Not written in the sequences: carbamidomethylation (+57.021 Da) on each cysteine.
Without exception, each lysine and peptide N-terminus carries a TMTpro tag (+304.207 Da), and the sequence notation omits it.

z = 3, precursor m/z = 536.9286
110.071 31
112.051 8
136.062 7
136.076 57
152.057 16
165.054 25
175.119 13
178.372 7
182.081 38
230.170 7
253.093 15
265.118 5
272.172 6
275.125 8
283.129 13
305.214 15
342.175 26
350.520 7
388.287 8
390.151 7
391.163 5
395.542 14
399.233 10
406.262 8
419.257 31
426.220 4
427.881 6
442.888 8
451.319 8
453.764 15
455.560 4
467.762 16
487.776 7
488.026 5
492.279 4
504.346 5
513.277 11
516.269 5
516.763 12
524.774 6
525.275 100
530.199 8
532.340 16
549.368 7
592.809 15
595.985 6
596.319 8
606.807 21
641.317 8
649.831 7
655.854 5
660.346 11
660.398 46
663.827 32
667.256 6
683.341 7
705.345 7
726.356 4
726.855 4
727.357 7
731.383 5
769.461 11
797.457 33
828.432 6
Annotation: 182.081 = y1 +Y | 283.129 = y2 +T | 419.257 = b1 +N | 532.340 = b2 +L | 660.398 = b3 +Q | 797.457 = b4 +H | 399.233 = b4²⁺ | 467.762 = b5²⁺ +H | 525.275 = b6²⁺ +D | 606.807 = b7²⁺ +Y | 663.827 = b8²⁺ +N | 265.118 = y2-H2O | 516.269 = b6-H2O²⁺ | 516.763 = b6-NH3²⁺ | 705.345 = b9-H2O²⁺ | 504.346 = a2 | 769.461 = a4 | 253.093 = internal HD | 275.125 = internal HH | 390.151 = internal HHD | 530.199 = internal HDYN | 110.071 = immonium H | 136.076 = immonium Y | 305.214 = intact tag
Proposed sequence: NLQHHDYNTY (confident, 99%)
Theoretical neutral mass: 1607.7653 Da
Precursor error: -0.8 ppm
Share of listed intensity explained: 61%
Backbone bonds with an ion: 9 of 9
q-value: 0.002
Organism: Mus musculus
Neutral mass: 1607.764 Da
Residues whose order the peaks leave open: none

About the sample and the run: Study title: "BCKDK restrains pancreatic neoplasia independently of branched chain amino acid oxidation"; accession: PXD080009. Sample source (organism): Mus musculus. Sample conditions: material: pancreas tissue; extract: phosphopeptide enrichment (Fe-NTA). Digested with trypsin. Fragmentation by HCD; spectra measured on Orbitrap Fusion Lumos.